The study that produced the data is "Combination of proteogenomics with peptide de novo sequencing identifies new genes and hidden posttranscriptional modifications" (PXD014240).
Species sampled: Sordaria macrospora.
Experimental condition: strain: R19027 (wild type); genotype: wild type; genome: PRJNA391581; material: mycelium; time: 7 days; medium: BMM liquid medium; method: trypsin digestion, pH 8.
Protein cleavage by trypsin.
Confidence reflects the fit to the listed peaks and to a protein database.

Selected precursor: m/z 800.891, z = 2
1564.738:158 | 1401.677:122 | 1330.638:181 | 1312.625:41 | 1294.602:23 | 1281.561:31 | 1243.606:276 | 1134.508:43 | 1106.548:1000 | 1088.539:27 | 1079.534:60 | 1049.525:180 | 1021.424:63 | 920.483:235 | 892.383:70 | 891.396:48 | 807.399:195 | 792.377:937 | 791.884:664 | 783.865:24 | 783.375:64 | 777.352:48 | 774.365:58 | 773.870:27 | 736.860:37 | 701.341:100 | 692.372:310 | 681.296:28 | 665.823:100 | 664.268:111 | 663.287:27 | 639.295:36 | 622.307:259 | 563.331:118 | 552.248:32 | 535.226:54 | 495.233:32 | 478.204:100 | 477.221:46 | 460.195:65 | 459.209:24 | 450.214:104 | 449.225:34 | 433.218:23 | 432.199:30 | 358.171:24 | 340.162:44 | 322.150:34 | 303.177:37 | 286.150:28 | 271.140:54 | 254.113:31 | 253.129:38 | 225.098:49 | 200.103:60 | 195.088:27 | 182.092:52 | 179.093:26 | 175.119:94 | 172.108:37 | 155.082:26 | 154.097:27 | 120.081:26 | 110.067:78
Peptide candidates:
- QAASHGEIDELFQR | high
Modifications: none
Chemical formula: C68H105N21O24
Theoretical neutral mass: 1599.7641 Da
Explained intensity: 87%
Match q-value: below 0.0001
Protein: BRO domain-containing protein 1 (SMACR_01835, A0A8S9A5V3)
Taxon: Sordaria macrospora
Precursor neutral mass: 1599.767 Da
Stretches of unproven order: L11-F12
Peak identities: 175.119 y1 | 303.177 y2 | 563.331 y4 | 692.372 y5 | 807.399 y6 | 920.483 y7 | 1049.525 y8 | 1106.548 y9 | 1243.606 y10 | 622.307 y10(2+) | 1330.638 y11 | 665.823 y11(2+) | 1401.677 y12 | 701.341 y12(2+) | 736.860 y13(2+) | 200.103 b2 | 271.140 b3 | 358.171 b4 | 495.233 b5 | 552.248 b6 | 681.296 b7 | 286.150 y2-NH3 | 433.218 y3-NH3 | 1088.539 y9-H2O | 1312.625 y11-H2O | 182.092 b2-H2O | 253.129 b3-H2O | 254.113 b3-NH3 | 340.162 b4-H2O | 477.221 b5-H2O | 478.204 b5-NH3 | 535.226 b6-NH3 | 663.287 b7-H2O | 664.268 b7-NH3 | 777.352 b8-NH3 | 891.396 b9-H2O | 892.383 b9-NH3 | 1021.424 b10-NH3 | 1134.508 b11-NH3 | 172.108 a2 | 791.884 p-H2O(2+) | 792.377 p-NH3(2+) | 195.088 int HG | 225.098 int SH | 120.081 imm. F